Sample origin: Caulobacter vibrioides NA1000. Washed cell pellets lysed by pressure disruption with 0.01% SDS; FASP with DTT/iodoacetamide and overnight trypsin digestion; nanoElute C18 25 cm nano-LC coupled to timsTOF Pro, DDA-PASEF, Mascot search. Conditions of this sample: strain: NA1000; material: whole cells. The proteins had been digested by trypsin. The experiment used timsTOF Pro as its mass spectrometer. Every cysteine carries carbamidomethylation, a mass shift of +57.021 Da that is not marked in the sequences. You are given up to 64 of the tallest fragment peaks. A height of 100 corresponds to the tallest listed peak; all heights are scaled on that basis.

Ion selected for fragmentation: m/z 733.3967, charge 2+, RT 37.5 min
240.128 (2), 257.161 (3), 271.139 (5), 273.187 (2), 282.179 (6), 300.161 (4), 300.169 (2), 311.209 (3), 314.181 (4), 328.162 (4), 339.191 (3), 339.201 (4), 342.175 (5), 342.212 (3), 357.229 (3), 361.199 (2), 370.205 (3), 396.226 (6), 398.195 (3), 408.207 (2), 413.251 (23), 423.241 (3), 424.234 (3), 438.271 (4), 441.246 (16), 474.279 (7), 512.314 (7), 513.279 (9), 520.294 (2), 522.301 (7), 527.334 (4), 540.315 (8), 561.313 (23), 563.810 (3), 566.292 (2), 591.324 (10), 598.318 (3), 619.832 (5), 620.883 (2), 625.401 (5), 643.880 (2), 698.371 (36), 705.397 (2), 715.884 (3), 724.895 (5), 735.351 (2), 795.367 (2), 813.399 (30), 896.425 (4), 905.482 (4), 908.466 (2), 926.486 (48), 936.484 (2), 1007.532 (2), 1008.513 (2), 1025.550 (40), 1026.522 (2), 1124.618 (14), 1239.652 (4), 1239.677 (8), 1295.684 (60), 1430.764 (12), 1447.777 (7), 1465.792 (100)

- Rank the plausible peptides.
  GLGGGVVLDHSLWR
ID confidence: 99%

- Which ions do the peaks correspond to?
  precursor at 1465.792, y12 at 1295.684, y7 at 926.486, y8 at 1025.550, y5 at 698.371, y6 at 813.399, y4 at 561.313, a6 at 413.251, b6 at 441.246, y9 at 1124.618, y10^2+ at 591.324, y8^2+ at 513.279, b7 at 540.315, y3 at 474.279, a7 at 512.314, b7-H2O at 522.301, y11^2+ at 619.832, b5 at 342.175, GGGV internal at 271.139, b10 at 905.482, a5 at 314.181, LW internal at 300.169, y2 at 361.199, y7-H2O at 908.466, y8-H2O at 1007.532

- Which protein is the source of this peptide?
  NagC-family transcriptional regulator (CCNA_01870, A0A0H3C8D7), residues 230 to 243.